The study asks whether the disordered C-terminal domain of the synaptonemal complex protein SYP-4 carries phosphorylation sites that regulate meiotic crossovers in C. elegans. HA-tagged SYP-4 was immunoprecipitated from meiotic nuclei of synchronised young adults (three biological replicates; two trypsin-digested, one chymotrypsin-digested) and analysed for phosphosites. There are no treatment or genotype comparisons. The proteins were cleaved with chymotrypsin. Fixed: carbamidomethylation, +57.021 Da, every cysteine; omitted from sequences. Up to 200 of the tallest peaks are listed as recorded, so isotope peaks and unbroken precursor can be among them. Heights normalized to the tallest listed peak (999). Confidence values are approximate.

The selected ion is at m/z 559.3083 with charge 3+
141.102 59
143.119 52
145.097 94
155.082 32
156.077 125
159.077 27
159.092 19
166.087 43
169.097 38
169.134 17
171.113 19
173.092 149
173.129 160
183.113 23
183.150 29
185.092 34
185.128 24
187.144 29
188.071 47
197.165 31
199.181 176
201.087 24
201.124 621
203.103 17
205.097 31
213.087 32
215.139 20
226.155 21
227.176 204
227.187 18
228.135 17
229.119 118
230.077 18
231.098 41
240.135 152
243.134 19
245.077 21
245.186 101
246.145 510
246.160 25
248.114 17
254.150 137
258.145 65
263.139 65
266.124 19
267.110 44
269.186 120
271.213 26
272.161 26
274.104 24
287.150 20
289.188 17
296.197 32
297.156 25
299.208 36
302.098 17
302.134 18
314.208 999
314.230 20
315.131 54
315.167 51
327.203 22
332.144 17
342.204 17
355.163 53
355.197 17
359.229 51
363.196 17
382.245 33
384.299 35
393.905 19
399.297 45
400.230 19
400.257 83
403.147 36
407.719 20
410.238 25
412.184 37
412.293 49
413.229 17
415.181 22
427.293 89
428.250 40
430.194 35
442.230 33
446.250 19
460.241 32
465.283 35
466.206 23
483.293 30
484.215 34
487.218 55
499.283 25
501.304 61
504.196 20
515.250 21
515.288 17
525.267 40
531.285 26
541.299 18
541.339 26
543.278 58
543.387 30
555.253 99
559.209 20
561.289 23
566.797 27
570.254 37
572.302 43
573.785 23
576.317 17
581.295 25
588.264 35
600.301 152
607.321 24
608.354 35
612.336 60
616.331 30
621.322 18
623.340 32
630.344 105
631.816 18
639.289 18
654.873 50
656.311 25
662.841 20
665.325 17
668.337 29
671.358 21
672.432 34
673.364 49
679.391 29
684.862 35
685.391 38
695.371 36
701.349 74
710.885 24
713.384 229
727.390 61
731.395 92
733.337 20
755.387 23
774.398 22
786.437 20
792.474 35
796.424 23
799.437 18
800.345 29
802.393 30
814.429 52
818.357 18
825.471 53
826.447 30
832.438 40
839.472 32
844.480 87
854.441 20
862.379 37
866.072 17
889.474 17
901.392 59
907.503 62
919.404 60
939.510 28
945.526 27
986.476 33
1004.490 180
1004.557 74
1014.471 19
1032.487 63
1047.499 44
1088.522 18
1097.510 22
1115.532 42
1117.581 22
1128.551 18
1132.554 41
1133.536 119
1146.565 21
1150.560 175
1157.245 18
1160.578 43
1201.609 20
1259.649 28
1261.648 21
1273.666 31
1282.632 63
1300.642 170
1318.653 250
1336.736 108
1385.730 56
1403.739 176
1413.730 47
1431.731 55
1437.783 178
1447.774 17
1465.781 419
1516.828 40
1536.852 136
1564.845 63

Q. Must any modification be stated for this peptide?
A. The answer is no.

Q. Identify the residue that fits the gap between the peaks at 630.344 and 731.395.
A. The residue mass of threonine (T) is 101.048, which matches the gap of 101.051.

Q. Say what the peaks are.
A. 245.186 -> y2+ +IL; 543.387 -> y5+ +KGI; 672.432 -> y6+ +E; 844.480 -> y8+ +GD; 945.526 -> y9+ +T; 173.092 -> b2+ +AT; 272.161 -> b3+ +V; 400.257 -> b4+ +K; 501.304 -> b5+ +T; 630.344 -> b6+ +E; 731.395 -> b7+ +T; 832.438 -> b8+ +T; 1004.490 -> b10+ +GD; 1133.536 -> b11+ +E; 1318.653 -> b13+ +KG; 1431.731 -> b14+ +I; 227.176 -> y2-H2O+; 1259.649 -> y12-NH3+; 155.082 -> b2-H2O+; 254.150 -> b3-H2O+; 382.245 -> b4-H2O+; 483.293 -> b5-H2O+; 612.336 -> b6-H2O+; 713.384 -> b7-H2O+; 814.429 -> b8-H2O+; 407.719 -> b8-H2O++; 986.476 -> b10-H2O+; 1115.532 -> b11-H2O+; 1300.642 -> b13-H2O+; 1413.730 -> b14-H2O+; 145.097 -> a2+; 1403.739 -> a14+; 274.104 -> int(TGD); 297.156 -> int(EKG-H2O); 299.208 -> int(KGI); 302.098 -> int(GDE); 315.167 -> int(EKG); 332.144 -> int(TET); 403.147 -> int(TGDE); 412.293 -> int(KGII); 428.250 -> int(EKGI); 430.194 -> int(GDEK); 460.241 -> int(KTET)

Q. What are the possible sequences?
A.
#1 ATVKTETTGDEKGIIL (very high)

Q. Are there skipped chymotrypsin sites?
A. Count: 0.